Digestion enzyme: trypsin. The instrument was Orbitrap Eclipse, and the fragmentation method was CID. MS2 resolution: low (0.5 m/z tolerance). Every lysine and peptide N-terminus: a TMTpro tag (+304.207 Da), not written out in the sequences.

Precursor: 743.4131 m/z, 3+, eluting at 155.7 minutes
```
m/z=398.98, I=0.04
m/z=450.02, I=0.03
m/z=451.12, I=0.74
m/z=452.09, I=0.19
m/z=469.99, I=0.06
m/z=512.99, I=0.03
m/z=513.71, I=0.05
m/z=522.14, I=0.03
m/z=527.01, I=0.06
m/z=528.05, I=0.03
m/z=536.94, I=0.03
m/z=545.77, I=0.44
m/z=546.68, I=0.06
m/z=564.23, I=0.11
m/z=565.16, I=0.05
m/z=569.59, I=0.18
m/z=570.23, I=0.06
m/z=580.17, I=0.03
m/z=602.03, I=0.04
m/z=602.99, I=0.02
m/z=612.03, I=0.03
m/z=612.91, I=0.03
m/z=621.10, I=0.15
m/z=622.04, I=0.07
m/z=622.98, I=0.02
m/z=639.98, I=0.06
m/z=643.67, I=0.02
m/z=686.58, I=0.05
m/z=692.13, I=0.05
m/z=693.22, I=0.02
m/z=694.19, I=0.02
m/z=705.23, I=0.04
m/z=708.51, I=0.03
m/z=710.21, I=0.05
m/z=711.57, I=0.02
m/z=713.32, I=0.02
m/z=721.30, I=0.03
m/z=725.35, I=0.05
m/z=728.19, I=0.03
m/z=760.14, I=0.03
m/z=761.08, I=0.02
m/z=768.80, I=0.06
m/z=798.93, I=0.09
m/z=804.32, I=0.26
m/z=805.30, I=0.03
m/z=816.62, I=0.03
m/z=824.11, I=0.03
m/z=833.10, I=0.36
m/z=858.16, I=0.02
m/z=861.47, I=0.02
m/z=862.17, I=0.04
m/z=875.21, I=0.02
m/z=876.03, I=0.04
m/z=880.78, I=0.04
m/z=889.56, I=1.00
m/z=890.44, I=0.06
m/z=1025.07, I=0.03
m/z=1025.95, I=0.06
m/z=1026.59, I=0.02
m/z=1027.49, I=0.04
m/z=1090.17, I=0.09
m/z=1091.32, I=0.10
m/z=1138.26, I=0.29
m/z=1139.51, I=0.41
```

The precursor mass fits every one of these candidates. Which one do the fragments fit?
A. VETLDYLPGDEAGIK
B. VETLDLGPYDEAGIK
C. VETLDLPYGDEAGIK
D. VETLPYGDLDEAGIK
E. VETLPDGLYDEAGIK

It's A: VETLDYLPGDEAGIK. How many b and y ions match? 10 for A, 5 for B, 5 for C, 5 for D and 5 for E.

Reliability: confident, 99%
Labelled peaks: 451.12 [y1], 564.23 [y2], 621.10 [y3], 692.13 [y4], 1090.17 [y8], 545.77 [y8^2+], 862.17 [b5], 1138.26 [b7], 569.59 [b7^2+], 833.10 [b13^2+], 889.56 [b14^2+], 804.32 [b12^2+ or y5-NH3], 452.09 [y1 M+1], 565.16 [y2 M+1], 622.04 [y3 M+1], 693.22 [y4 M+1]